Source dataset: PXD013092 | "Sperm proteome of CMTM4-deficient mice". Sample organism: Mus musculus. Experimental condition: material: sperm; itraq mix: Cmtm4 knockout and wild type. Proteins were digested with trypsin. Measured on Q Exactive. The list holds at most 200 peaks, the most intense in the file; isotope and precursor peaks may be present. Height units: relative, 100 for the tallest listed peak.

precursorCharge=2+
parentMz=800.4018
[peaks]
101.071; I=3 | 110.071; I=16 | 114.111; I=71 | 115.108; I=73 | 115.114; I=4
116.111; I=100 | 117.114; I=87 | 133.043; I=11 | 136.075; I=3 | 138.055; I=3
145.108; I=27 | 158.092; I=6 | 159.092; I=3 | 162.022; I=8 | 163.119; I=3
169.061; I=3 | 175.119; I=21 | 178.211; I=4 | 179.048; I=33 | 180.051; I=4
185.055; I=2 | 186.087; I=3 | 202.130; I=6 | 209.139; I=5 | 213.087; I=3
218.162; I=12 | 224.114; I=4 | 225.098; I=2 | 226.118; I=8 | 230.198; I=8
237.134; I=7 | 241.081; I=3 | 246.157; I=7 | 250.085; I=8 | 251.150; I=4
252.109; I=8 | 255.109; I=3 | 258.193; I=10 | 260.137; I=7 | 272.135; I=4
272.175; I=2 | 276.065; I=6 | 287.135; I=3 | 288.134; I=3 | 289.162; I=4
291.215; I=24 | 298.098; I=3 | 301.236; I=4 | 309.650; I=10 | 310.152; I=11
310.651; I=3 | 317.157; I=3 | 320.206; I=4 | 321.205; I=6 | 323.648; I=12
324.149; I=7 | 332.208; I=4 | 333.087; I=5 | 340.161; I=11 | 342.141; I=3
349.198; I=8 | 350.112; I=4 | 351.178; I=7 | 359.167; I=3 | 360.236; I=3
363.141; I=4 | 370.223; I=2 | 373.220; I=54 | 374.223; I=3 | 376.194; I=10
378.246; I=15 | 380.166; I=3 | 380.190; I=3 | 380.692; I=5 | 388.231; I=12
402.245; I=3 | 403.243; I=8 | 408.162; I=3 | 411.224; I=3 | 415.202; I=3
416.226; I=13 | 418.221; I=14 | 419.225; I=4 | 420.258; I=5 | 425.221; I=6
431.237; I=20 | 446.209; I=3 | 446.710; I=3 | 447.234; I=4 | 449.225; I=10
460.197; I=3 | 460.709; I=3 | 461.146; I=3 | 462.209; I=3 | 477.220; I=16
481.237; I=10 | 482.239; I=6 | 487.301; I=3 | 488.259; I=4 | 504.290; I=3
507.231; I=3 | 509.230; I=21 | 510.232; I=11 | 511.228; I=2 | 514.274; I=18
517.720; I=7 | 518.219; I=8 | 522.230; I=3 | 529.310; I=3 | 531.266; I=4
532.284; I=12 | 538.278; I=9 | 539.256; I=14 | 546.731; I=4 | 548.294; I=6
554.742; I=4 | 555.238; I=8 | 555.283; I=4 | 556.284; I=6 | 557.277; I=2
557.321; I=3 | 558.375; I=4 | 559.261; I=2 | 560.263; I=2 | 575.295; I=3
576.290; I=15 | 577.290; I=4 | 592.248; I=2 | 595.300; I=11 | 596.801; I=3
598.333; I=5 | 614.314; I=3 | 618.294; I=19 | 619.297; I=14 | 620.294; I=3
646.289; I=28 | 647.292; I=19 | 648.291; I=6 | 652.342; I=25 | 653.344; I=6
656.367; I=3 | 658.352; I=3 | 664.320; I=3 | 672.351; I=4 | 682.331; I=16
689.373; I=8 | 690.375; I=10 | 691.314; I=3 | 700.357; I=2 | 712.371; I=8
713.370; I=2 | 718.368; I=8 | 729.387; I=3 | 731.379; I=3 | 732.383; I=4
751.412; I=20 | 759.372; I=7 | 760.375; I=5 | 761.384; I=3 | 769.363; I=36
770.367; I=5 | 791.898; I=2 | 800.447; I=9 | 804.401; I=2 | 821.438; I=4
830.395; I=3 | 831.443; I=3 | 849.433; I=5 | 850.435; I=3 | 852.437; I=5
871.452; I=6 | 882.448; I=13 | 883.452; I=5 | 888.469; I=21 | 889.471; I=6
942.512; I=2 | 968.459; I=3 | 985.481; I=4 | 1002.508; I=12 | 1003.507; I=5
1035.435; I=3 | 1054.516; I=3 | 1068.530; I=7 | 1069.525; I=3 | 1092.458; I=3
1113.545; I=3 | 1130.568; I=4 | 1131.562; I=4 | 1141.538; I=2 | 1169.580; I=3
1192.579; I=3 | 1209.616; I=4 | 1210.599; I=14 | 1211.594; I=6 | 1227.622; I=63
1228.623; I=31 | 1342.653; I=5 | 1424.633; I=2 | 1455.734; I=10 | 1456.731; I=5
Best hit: (itraq4)-TGQTWISSGC(cam)SK(itraq4)
Reliability: 0.99
Other contenders: -
Mods: an iTRAQ 4-plex tag on the N-terminus, carbamidomethylation on C10 and an iTRAQ 4-plex tag on K12 | Precursor mass error: -4.7 ppm | Matched intensity: 36% | Bonds covered: 10 of 11 | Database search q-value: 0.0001 | Observed mass: 1598.789 Da
Peaks accounted for:
| m/z | ion |
|---|---|
| 101.071 | Imm-Q |
| 114.111 | reporter ion |
| 115.108 | reporter ion |
| 115.114 | reporter ion |
| 116.111 | reporter ion |
| 117.114 | reporter ion |
| 133.043 | Imm-C(cam) |
| 145.108 | whole tag |
| 159.092 | Imm-W |
| 218.162 | a1 |
| 246.157 | b1 |
| 287.135 | internal GQT |
| 291.215 | y1 |
| 360.236 | y2-H2O |
| 378.246 | y2 |
| 403.243 | a3 |
| 431.237 | b3 |
| 504.290 | a4 |
| 514.274 | b4-H2O |
| 532.284 | b4 |
| 538.278 | y3 |
| 576.290 | y9-H2O 2+ |
| 577.290 | y4-H2O |
| 595.300 | y4 |
| 664.320 | y5-H2O |
| 682.331 | y5 |
| 700.357 | b5-H2O |
| 718.368 | b5 |
| 769.363 | y6 |
| 770.367 | y6 isotope |
| 791.898 | precursor-NH3 2+ |
| 831.443 | b6 |
| 882.448 | y7 |
| 883.452 | y7 isotope |
| 1068.530 | y8 |
| 1069.525 | y8 isotope |
| 1169.580 | y9 |